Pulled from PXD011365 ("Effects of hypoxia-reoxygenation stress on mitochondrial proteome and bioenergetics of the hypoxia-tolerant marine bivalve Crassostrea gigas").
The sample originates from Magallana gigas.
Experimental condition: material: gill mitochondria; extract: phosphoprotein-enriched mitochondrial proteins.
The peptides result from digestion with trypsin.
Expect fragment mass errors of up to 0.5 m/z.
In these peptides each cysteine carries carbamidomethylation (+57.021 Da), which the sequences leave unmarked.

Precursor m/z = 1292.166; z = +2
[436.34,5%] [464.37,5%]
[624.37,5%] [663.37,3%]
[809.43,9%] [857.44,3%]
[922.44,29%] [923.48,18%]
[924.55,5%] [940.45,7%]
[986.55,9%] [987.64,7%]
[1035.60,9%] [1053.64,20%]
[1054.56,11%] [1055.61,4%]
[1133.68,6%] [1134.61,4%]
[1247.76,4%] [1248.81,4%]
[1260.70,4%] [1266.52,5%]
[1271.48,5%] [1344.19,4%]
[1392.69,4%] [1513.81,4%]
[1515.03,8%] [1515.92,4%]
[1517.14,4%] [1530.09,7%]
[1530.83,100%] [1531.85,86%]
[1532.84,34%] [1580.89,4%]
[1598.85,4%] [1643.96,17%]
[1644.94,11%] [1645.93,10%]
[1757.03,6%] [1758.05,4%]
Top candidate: EPVGVCGQIIPWNFPLLMQAWK (90%)
Mods: only the fixed ones
Calculated mass: 2582.3178 Da
Share of listed intensity explained: 74%
Cleavages seen: 7 of 21
Neutral mass: 2582.317 Da
Residues the ladder does not order: E1-Q8, P11-W12, P15-L17, M18-K22
Fragment matches:
ion	m/z
b5-H2O	464.37
b6-H2O	624.37
y5	663.37
b8-H2O	809.43
b9-H2O	922.44
b9	940.45
y8	986.55
y8 M+1	987.64
b10-H2O	1035.60
b10	1053.64
b10 M+1	1054.56
y9	1133.68
y9 M+1	1134.61
y10	1247.76
y10 M+1	1248.81
y12-NH3	1513.81
y12	1530.83
y12 M+1	1531.85
b14-NH3	1580.89
y13	1643.96
y13 M+1	1644.94
y14	1757.03
y14 M+1	1758.05